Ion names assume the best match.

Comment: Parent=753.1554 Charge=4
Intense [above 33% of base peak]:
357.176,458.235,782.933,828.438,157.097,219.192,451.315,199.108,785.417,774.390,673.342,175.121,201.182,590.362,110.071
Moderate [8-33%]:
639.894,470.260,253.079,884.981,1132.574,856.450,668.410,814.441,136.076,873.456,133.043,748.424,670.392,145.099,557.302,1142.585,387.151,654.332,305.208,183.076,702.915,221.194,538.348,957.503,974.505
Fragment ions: 133.043 immonium C(cam), 175.121 y1, 458.235 y4, 557.302 y5, 590.362 b5 2+, 639.894 b6 2+, 668.410 b7 2+, 670.392 y6, 748.424 b8 2+, 785.417 y7, 828.438 b9 2+, 856.450 y8, 884.981 b10 2+, 957.503 y9, 1142.585 y11
Call: (+304.21)-K(+304.21)ALEEVGC(+57.02)C(+57.02)IVGQTADIVPADR (prob. 0.99)
Elemental formula: C114[13C]14H217N35[15N]2O41S2
Error: +1.3 ppm
Matched intensity: 37%
Bond coverage: 14 of 21
Taxon: Penaeus vannamei
Observed mass: 3008.592 Da

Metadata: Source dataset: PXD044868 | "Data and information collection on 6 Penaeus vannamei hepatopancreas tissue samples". Organism: Penaeus vannamei. Digestion: trypsin. Instrument used: Q Exactive HF.